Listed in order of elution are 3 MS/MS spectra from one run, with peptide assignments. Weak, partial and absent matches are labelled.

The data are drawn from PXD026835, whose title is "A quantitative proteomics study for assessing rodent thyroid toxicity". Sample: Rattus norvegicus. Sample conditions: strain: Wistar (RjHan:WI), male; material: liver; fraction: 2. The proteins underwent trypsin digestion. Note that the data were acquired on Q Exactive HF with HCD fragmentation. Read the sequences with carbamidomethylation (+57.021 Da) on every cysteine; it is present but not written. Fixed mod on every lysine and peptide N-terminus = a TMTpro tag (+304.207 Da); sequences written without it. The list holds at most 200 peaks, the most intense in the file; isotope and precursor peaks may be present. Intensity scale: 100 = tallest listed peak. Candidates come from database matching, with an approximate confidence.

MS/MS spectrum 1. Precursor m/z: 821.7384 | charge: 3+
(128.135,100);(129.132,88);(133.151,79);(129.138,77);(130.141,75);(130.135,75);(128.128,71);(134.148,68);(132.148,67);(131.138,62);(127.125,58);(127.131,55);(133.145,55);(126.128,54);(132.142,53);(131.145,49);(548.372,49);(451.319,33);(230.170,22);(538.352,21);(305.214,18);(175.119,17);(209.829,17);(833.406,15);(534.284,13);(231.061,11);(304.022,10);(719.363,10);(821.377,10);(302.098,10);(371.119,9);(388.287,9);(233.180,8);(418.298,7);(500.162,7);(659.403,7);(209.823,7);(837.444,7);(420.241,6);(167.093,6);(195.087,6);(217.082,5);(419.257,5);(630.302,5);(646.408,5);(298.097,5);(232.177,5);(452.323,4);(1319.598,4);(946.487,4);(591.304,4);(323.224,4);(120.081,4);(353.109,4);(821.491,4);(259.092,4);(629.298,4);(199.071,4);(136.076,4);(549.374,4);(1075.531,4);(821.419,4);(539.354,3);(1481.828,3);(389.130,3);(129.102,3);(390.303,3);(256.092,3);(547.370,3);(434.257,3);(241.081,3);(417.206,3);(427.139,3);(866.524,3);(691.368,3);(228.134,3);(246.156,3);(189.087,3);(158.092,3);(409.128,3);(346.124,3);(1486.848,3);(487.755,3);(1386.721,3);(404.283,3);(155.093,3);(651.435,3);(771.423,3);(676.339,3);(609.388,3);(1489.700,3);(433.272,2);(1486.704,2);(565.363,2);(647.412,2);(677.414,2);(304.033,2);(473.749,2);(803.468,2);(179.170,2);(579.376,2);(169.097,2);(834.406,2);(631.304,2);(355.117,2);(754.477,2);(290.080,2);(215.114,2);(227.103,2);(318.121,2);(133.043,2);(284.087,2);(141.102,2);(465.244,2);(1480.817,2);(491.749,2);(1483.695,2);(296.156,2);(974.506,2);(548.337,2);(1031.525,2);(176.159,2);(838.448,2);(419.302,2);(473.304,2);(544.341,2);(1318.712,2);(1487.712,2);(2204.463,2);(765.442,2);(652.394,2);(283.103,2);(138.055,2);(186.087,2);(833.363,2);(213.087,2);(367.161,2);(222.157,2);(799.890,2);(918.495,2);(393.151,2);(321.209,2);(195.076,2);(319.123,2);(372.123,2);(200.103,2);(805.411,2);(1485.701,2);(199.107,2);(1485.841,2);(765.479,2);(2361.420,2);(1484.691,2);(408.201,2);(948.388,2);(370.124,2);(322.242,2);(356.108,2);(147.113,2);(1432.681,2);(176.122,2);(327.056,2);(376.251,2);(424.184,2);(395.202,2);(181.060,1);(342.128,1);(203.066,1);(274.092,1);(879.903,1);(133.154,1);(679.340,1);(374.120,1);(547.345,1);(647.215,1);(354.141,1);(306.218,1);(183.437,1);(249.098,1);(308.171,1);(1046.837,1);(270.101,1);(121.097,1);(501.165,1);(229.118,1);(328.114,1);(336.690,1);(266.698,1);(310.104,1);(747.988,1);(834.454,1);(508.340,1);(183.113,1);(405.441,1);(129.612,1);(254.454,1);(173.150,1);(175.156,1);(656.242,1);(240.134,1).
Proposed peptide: NN[+0.9840]GQNLEEDLGHCEPK, probability 65%; or N[+0.9840]NGQNLEEDLGHCEPK, probability 35%
The site of the modification is ambiguous.
Fragment matches (top candidate): [(128.135, "reporter"), (129.132, "reporter"), (133.151, "reporter"), (129.138, "reporter"), (130.141, "reporter"), (130.135, "reporter"), (128.128, "reporter"), (134.148, "reporter"), (132.148, "reporter"), (131.138, "reporter"), (127.125, "reporter"), (127.131, "reporter"), (133.145, "reporter"), (126.128, "reporter"), (132.142, "reporter"), (131.145, "reporter"), (548.372, "y2+"), (451.319, "y1+"), (305.214, "tag ion"), (833.406, "b5+"), (534.284, "b2+"), (719.363, "b4+"), (659.403, "y3-H2O+"), (837.444, "y4+"), (419.257, "b1+"), (452.323, "y1+ M+1"), (1319.598, "b9+"), (946.487, "b6+"), (591.304, "b3+"), (549.374, "y2+ M+1"), (1075.531, "b7+"), (427.139, "internal-HCE"), (691.368, "a4+"), (409.128, "internal-HCE-H2O"), (487.755, "y5++"), (1489.700, "b11+"), (677.414, "y3+"), (834.406, "b5+ M+1"), (355.117, "internal-GHC"), (133.043, "immonium C(cam)"), (974.506, "y5+"), (1031.525, "y6+"), (838.448, "y4+ M+1"), (918.495, "a6+"), (805.411, "a5+"), (356.108, "internal-EED-H2O"), (1432.681, "b10+"), (133.154, "reporter"), (374.120, "internal-EED"), (306.218, "tag ion M+1"), (308.171, "internal-LGH")]

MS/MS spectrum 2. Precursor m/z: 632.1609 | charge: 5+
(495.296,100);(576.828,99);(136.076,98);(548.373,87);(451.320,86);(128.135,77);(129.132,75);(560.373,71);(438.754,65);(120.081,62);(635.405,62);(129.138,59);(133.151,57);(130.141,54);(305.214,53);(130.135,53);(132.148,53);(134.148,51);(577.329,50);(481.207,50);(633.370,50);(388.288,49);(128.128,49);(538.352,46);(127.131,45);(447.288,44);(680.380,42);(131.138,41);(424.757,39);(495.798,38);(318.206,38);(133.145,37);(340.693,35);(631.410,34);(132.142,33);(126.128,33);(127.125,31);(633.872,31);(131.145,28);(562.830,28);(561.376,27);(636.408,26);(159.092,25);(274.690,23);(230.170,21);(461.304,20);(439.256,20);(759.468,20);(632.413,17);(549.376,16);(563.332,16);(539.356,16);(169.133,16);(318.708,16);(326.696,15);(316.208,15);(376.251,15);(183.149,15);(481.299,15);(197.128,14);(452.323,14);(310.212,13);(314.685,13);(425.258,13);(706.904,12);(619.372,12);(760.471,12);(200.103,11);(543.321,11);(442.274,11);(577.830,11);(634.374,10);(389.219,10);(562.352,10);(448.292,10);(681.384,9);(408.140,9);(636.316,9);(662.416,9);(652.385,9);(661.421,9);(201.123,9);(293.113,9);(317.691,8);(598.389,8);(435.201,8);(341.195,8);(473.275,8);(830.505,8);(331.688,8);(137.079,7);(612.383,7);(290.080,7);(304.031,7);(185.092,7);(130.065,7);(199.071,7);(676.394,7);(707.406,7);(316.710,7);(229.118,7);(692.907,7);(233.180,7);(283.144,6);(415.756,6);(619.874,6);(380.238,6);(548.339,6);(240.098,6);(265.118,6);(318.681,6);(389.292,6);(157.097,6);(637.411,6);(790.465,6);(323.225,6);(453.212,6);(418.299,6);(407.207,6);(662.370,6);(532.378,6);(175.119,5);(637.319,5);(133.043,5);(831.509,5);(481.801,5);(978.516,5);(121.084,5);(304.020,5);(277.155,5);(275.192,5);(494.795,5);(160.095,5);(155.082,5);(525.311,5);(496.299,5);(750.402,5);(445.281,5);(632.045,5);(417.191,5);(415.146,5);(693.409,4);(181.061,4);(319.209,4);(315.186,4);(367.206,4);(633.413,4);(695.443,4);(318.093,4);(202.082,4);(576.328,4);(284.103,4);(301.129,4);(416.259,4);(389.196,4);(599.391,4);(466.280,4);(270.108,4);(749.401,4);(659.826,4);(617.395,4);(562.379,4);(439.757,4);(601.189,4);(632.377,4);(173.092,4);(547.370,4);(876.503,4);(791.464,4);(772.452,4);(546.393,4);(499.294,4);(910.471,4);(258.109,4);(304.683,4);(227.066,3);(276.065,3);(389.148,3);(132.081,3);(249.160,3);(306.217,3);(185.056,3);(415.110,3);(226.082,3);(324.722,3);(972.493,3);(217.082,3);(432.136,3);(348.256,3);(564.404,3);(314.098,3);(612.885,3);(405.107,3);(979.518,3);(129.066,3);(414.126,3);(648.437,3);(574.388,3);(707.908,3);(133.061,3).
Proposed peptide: HTHPVLYLFYEDIKENPK with an M+1 precursor, probability 99%
Fragment matches: [(495.296, "b6++"), (576.828, "b7++"), (136.076, "immonium Y"), (548.373, "y2+"), (451.320, "y1+"), (128.135, "reporter"), (129.132, "reporter"), (438.754, "b5++"), (120.081, "immonium F"), (129.138, "reporter"), (133.151, "reporter"), (130.141, "reporter"), (305.214, "tag ion"), (130.135, "reporter"), (132.148, "reporter"), (134.148, "reporter"), (577.329, "b7++ M+1"), (128.128, "reporter"), (127.131, "reporter"), (680.380, "b3+"), (131.138, "reporter"), (495.798, "b6++ M+1"), (133.145, "reporter"), (340.693, "b3++"), (132.142, "reporter"), (126.128, "reporter"), (127.125, "reporter"), (131.145, "reporter"), (274.690, "y2++"), (439.256, "b5++ M+1"), (549.376, "y2+ M+1"), (169.133, "internal-PV-CO"), (197.128, "internal-PV"), (452.323, "y1+ M+1"), (310.212, "internal-PVL"), (706.904, "b9++"), (543.321, "b2+"), (442.274, "b1+"), (577.830, "b7++ M+2"), (389.219, "b4++"), (562.352, "internal-KE"), (681.384, "b3+ M+1"), (408.140, "internal-YED"), (662.416, "y3+"), (652.385, "a3+"), (661.421, "internal-DIK"), (201.123, "internal-DI-CO"), (293.113, "internal-YE"), (341.195, "b3++ M+1"), (473.275, "internal-PVLY"), (331.688, "b3-H2O++"), (137.079, "immonium Y M+1"), (612.383, "y5++"), (676.394, "internal-KEN"), (707.406, "b9++ M+1"), (229.118, "internal-DI"), (265.118, "internal-YE-CO"), (790.465, "internal-EDIK"), (662.370, "b3-H2O+"), (121.084, "immonium F M+1"), (277.155, "internal-LY"), (275.192, "y2++ M+1"), (525.311, "b2-H2O+"), (496.299, "b6++ M+2"), (439.757, "b5++ M+2"), (876.503, "b5+"), (791.464, "internal-EDIK M+1"), (546.393, "internal-IK"), (910.471, "b12++"), (249.160, "internal-LY-CO"), (306.217, "tag ion M+1"), (612.885, "y5++ M+1"), (707.908, "b9++ M+2")]

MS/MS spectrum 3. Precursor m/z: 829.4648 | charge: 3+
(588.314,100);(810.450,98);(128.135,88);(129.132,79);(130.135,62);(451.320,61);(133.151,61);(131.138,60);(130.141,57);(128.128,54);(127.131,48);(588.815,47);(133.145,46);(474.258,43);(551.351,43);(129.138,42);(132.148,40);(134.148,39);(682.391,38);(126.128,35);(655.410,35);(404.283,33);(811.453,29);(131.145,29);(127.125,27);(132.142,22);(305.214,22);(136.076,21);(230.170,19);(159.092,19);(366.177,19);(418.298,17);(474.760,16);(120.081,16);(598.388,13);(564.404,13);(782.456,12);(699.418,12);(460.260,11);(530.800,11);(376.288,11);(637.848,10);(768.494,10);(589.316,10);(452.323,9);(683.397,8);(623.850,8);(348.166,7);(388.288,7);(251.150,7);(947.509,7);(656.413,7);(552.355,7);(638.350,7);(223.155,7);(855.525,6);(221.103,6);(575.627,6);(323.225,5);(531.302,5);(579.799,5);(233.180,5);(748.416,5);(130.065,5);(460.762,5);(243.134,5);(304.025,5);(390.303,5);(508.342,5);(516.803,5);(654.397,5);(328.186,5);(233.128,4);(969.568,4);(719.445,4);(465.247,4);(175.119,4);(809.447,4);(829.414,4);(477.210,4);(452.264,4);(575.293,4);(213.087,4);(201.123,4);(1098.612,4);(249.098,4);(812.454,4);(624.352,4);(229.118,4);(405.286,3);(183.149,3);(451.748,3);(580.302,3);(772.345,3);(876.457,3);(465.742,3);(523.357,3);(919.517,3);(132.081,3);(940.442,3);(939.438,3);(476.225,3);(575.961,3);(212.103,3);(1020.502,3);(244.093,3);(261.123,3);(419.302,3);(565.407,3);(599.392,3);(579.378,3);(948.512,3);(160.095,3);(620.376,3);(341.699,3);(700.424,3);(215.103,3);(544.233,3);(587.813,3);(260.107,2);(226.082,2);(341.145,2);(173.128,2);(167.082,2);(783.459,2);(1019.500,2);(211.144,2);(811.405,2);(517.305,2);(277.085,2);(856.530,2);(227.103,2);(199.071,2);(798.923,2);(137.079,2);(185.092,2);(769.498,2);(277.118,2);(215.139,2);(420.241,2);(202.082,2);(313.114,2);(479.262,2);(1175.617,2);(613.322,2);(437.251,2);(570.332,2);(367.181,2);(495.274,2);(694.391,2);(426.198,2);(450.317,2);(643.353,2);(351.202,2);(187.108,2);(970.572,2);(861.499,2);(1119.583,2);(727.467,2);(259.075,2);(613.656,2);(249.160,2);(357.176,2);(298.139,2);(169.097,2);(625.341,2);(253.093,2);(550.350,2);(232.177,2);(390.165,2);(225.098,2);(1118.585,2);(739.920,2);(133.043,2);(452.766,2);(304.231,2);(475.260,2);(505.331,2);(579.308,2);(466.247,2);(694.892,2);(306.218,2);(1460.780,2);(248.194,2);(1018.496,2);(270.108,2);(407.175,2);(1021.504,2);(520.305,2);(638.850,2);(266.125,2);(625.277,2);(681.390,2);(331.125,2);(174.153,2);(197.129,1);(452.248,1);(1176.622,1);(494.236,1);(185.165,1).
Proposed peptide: VFMQHIDVLENSLGFK with an M+1 precursor, probability 99%
Fragment matches: [(588.314, "b7++"), (810.450, "b4+"), (128.135, "reporter"), (129.132, "reporter"), (130.135, "reporter"), (451.320, "y1+"), (133.151, "reporter"), (131.138, "reporter"), (130.141, "reporter"), (128.128, "reporter"), (127.131, "reporter"), (588.815, "b7++ M+1"), (133.145, "reporter"), (474.258, "b5++"), (551.351, "b2+"), (129.138, "reporter"), (132.148, "reporter"), (134.148, "reporter"), (682.391, "b3+"), (126.128, "reporter"), (655.410, "y3+"), (404.283, "b1+"), (811.453, "b4+ M+1"), (131.145, "reporter"), (127.125, "reporter"), (132.142, "reporter"), (305.214, "tag ion"), (366.177, "internal-HID"), (474.760, "b5++ M+1"), (120.081, "immonium F"), (598.388, "y2+"), (782.456, "a4+"), (530.800, "b6++"), (376.288, "a1+"), (637.848, "b8++"), (768.494, "y4+"), (589.316, "b7++ M+2"), (683.397, "b3+ M+1"), (251.150, "internal-HI"), (947.509, "b5+"), (656.413, "y3+ M+1"), (552.355, "b2+ M+1"), (638.350, "b8++ M+1"), (223.155, "internal-HI-CO"), (855.525, "y5+"), (531.302, "b6++ M+1"), (579.799, "b7-NH3++"), (243.134, "internal-LE"), (654.397, "a3+"), (328.186, "internal-IDV"), (969.568, "y6+"), (465.247, "internal-HIDV"), (201.123, "internal-SL"), (1098.612, "y7+"), (812.454, "b4+ M+2"), (229.118, "internal-ID"), (405.286, "b1+ M+1"), (580.302, "b7-NH3++ M+1"), (465.742, "b5-NH3++"), (523.357, "a2+"), (919.517, "a5+"), (244.093, "internal-EN"), (599.392, "y2+ M+1"), (948.512, "b5+ M+1"), (215.103, "internal-DV"), (544.233, "internal-FMQH"), (260.107, "internal-MQ"), (226.082, "internal-EN-H2O"), (173.128, "internal-SL-CO"), (783.459, "a4+ M+1"), (856.530, "y5+ M+1"), (769.498, "y4+ M+1"), (215.139, "internal-LE-CO"), (202.082, "internal-NS"), (313.114, "internal-ENS-H2O"), (1175.617, "b7+"), (367.181, "internal-HID M+1"), (694.391, "b9++"), (187.108, "internal-DV-CO"), (970.572, "y6+ M+1"), (357.176, "internal-LEN"), (475.260, "b5++ M+2"), (579.308, "b7-H2O++"), (466.247, "b5-NH3++ M+1"), (694.892, "b9++ M+1"), (306.218, "tag ion M+1"), (407.175, "internal-FMQ"), (638.850, "b8++ M+2"), (266.125, "internal-QH"), (331.125, "internal-ENS"), (1176.622, "b7+ M+1"), (494.236, "internal-QHID")]